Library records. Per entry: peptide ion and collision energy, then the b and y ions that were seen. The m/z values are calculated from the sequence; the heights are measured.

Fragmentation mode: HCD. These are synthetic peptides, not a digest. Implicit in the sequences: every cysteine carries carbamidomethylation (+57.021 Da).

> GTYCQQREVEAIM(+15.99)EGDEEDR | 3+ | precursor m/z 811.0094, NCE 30
(159.076 7%) [b2]
(175.119 30%) [y1]
(290.146 19%) [y2]
(419.188 19%) [y3]
(498.682 21%) [y8 2+]
(512.219 20%) [b8 2+]
(548.231 36%) [y4]
(555.224 15%) [y9 2+]
(561.753 13%) [b9 2+]
(626.275 32%) [b10 2+]
(661.793 37%) [b11 2+]
(663.258 20%) [y5]
(720.279 90%) [y6]
(847.370 8%) [y14 2+]
(849.322 94%) [y7]
(911.400 11%) [y15 2+]
(975.429 10%) [y16 2+]
(996.357 100%) [y8]
(1023.431 41%) [b8]
(1055.444 27%) [y17 2+]
(1109.442 20%) [y9]
(1122.500 18%) [b9]
(1180.479 19%) [y10]
(1251.542 36%) [b10]
(1309.521 19%) [y11]
(1322.579 52%) [b11]
(1435.663 13%) [b12]

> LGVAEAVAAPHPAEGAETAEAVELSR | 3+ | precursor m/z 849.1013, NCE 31
(171.113 40%) [b2]
(175.119 22%) [y1]
(262.151 9%) [y2]
(270.181 62%) [b3]
(341.218 25%) [b4]
(375.235 14%) [y3]
(470.261 14%) [b5]
(504.278 20%) [y4]
(541.298 31%) [b6]
(603.346 8%) [y5]
(640.366 10%) [b7]
(674.383 26%) [y6]
(711.404 5%) [b8]
(765.376 42%) [y15 2+]
(803.426 21%) [y7]
(833.905 34%) [y16 2+]
(874.463 20%) [y8]
(882.432 86%) [y17 2+]
(917.950 30%) [y18 2+]
(953.469 78%) [y19 2+]
(975.511 18%) [y9]
(1003.003 71%) [y20 2+]
(1038.521 84%) [y21 2+]
(1103.043 49%) [y22 2+]
(1104.553 21%) [y10]
(1138.561 56%) [y23 2+]
(1175.590 9%) [y11]
(1216.606 15%) [y25 2+]
(1232.612 29%) [y12]
(1361.654 15%) [y13]
(1432.691 10%) [y14]
(1529.744 100%) [y15]
(1763.856 12%) [y17]

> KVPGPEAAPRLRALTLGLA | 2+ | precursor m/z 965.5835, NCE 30
(203.139 1%) [y2]
(228.171 1%) [b2]
(590.880 1%) [y11 2+]
(608.340 1%) [b6]
(636.880 2%) [b12 2+]
(661.917 8%) [y13 2+]
(728.941 1%) [b14 2+]
(750.414 1%) [b8]
(774.965 3%) [y15 2+]
(803.475 1%) [y16 2+]
(852.002 100%) [y17 2+]
(864.518 2%) [b17 2+]
(901.536 8%) [y18 2+]
(921.060 7%) [b18 2+]
(927.599 1%) [y9]
(1003.568 1%) [b10]
(1180.752 2%) [y11]
(1322.827 1%) [y13]

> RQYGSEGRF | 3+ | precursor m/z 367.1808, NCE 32
(166.086 24%) [y1]
(285.167 100%) [b2]
(379.209 75%) [y3]
(448.230 45%) [b3]
(505.252 29%) [b4]
(508.251 27%) [y4]
(595.283 23%) [y5]
(652.305 20%) [y6]

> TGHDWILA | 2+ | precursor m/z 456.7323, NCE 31
(203.139 50%) [y2]
(296.135 13%) [b3]
(299.124 9%) [b5 2+]
(355.666 4%) [b6 2+]
(411.162 43%) [b4]
(597.242 90%) [b5]
(710.326 100%) [b6]
(823.410 5%) [b7]

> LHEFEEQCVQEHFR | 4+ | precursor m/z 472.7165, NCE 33
(175.119 33%) [y1]
(230.127 7%) [y3 2+]
(251.150 72%) [b2]
(264.134 1%) [b4 2+]
(294.648 2%) [y4 2+]
(322.187 37%) [y2]
(325.820 2%) [y7 3+]
(328.656 4%) [b5 2+]
(358.677 12%) [y5 2+]
(380.193 100%) [b3]
(393.177 2%) [b6 2+]
(408.212 33%) [y6 2+]
(457.206 1%) [b7 2+]
(459.246 48%) [y3]
(488.227 48%) [y7 2+]
(527.261 34%) [b4]
(537.221 1%) [b8 2+]
(552.256 3%) [y8 2+]
(588.289 47%) [y4]
(616.777 1%) [y9 2+]
(656.304 34%) [b5]
(681.299 3%) [y10 2+]
(716.347 64%) [y5]
(785.346 10%) [b6]
(815.416 14%) [y6]
(913.405 2%) [b7]
(975.447 4%) [y7]

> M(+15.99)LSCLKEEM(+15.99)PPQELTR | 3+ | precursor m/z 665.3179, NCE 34
(175.119 10%) [y1]
(261.127 22%) [b2]
(276.167 5%) [y2]
(348.159 5%) [b3]
(372.206 15%) [y6 2+]
(389.251 8%) [y3]
(420.732 48%) [y7 2+]
(504.230 1%) [b8 2+]
(508.189 2%) [b4]
(518.293 11%) [y4]
(621.273 4%) [b5]
(646.352 13%) [y5]
(687.340 6%) [y11 2+]
(743.405 49%) [y6]
(743.882 4%) [y12 2+]
(823.897 3%) [y13 2+]
(840.457 100%) [y7]
(867.413 11%) [y14 2+]
(878.411 2%) [b7]
(923.956 1%) [y15 2+]
(987.493 5%) [y8]
(1007.454 5%) [b8]
(1116.535 6%) [y9]
(1154.489 3%) [b9]
(1245.578 6%) [y10]
(1373.673 3%) [y11]

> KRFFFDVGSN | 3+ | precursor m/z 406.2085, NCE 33
(133.061 100%) [y1]
(220.093 10%) [y2]
(285.203 4%) [b2]
(290.174 2%) [b4 2+]
(363.708 7%) [b5 2+]
(421.221 87%) [b6 2+]
(432.272 3%) [b3]
(470.756 10%) [b7 2+]
(499.266 3%) [b8 2+]
(542.782 2%) [b9 2+]
(579.340 7%) [b4]
(726.409 9%) [b5]
(841.436 40%) [b6]
(940.504 2%) [b7]
(997.525 5%) [b8]

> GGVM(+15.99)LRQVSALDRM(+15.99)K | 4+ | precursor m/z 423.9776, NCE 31
(115.050 15%) [b2]
(147.113 13%) [y1]
(214.119 12%) [b3]
(225.628 15%) [y3 2+]
(283.142 6%) [y4 2+]
(294.148 2%) [y2]
(315.673 1%) [b6 2+]
(339.684 13%) [y5 2+]
(355.190 5%) [y9 3+]
(361.154 3%) [b4]
(375.202 13%) [y6 2+]
(407.224 15%) [y10 3+]
(418.718 23%) [y7 2+]
(444.919 38%) [y11 3+]
(450.249 6%) [y3]
(467.254 16%) [b13 3+]
(468.253 6%) [y8 2+]
(493.931 100%) [y12 3+]
(526.953 22%) [y13 3+]
(532.282 2%) [y9 2+]
(545.961 6%) [y14 3+]
(565.276 23%) [y4]
(610.332 2%) [y10 2+]
(630.339 2%) [b6]
(666.874 9%) [y11 2+]
(678.360 20%) [y5]
(700.377 3%) [b13 2+]
(740.392 9%) [y12 2+]
(749.397 18%) [y6]
(758.398 2%) [b7]
(818.437 2%) [y14 2+]
(836.429 16%) [y7]

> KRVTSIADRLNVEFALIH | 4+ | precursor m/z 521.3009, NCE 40
(156.077 100%) [y1]
(269.161 9%) [y2]
(285.203 1%) [b2]
(382.245 2%) [y3]
(418.914 2%) [b11 3+]
(453.282 3%) [y4]
(514.304 2%) [b9 2+]
(572.352 2%) [b5]
(600.350 2%) [y5]
(627.867 9%) [b11 2+]
(677.402 2%) [b12 2+]
(729.393 2%) [y6]
(741.923 6%) [b13 2+]
(815.457 1%) [b14 2+]
(828.461 1%) [y7]
(850.976 2%) [b15 2+]
(871.500 1%) [b8]